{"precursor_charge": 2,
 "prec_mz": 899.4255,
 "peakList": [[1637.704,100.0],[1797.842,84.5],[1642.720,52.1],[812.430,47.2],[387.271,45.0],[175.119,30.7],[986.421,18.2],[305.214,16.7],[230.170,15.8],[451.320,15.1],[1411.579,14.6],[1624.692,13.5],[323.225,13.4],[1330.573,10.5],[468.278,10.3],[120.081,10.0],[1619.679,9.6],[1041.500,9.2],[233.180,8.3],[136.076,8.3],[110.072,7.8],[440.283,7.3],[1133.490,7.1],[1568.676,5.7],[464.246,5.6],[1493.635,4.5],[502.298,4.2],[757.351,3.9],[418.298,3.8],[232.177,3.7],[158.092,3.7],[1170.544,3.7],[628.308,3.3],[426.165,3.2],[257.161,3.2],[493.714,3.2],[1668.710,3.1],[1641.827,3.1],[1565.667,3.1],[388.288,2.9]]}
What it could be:
1. [TMTpro]-YC[Carbamidomethyl]ENDFYDLVR - 99%
Mods: a TMTpro tag on the N-terminus and carbamidomethylation on C2
Formula: C74[13C]7H117N17[15N]2O25S
Theoretical neutral mass: 1796.8364 Da
Bond coverage: 8 of 10
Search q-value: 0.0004
Protein: phenylalanine--tRNA ligase (LOC103050734, A0A9F2WCN6)
Species: Python bivittatus
Neutral mass: 1796.836 Da
Assignments:
y1: 175.119
y3: 387.271
y4: 502.298
y6: 812.430
y8: 1041.500
y9: 1170.544
y10: 1330.573
b1: 468.278
b2: 628.308
b3: 757.351
b5: 986.421
b6: 1133.490
b8: 1411.579
y1-NH3: 158.092
y2-NH3: 257.161
a1: 440.283
precursor: 1797.842
internal DFY: 426.165
imm. F: 120.081
imm. Y: 136.076
tag ion: 305.214

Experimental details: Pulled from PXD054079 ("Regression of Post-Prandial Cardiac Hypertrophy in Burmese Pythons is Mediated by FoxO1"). Sampled organism(s): Python bivittatus. Sample conditions: material: heart ventricle tissue; mixed: pooled feeding timepoints (TMT multiplex). Protein cleavage by trypsin. MS instrument: Q Exactive HF-X. Charge deconvolution was applied to those fragments whose charge was readable.